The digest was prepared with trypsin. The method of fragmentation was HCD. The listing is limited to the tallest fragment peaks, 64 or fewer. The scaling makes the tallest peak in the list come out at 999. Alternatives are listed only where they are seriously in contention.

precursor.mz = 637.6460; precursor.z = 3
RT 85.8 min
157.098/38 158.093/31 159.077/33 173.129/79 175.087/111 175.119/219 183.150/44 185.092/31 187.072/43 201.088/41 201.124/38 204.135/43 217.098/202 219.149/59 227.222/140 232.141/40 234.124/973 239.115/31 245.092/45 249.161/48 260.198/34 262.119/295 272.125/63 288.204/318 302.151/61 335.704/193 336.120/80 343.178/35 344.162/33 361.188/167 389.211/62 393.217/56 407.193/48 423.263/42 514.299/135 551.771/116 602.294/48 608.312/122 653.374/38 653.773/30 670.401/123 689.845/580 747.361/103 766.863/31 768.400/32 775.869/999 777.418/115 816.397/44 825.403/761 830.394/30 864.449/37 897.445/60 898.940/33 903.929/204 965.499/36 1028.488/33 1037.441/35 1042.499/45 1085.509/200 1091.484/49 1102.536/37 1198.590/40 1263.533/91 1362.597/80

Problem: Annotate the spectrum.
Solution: y13++ at 775.869 | a2 at 234.124 | y14++ at 825.403 | y11++ at 689.845 | y2 at 288.204 | b2 at 262.119 | y1 at 175.119 | y9-NH3 at 1085.509 | y5++ at 335.704 | b3 at 361.188 | y4 at 514.299 | y5 at 670.401 | y10++ at 608.312 | y9++ at 551.771 | y12++ at 747.361 | internal GDY at 336.120 | internal VGD at 272.125 | y7-NH3 at 897.445 | y6++ at 393.217 | b2-NH3 at 245.092 | y14-H2O++ at 816.397 | y10-NH3 at 1198.590 | internal VG at 157.098 | y5-NH3 at 653.374 | y9 at 1102.536 | b3-H2O at 343.178 | y15++ at 898.940 | b3-NH3 at 344.162 | y8-NH3 at 1028.488 | y6-NH3 at 768.400 | y1-NH3 at 158.093 | y13-H2O++ at 766.863

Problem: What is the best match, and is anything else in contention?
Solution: NFVGDYLGMEDRPELR (90%)

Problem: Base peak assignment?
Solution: The ion observed at m/z 775.869 is y13++. It represents the last 13 residues (GDYLGMEDRPELR), charge 2+.

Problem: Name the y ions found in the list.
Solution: y1, y2, y4, y5, y6, y9, y10, y11, y12, y13, y14 and y15.

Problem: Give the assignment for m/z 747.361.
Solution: Ion: y12++. m/z: 747.361. Corresponds to the last 12 residues (DYLGMEDRPELR), charge 2+.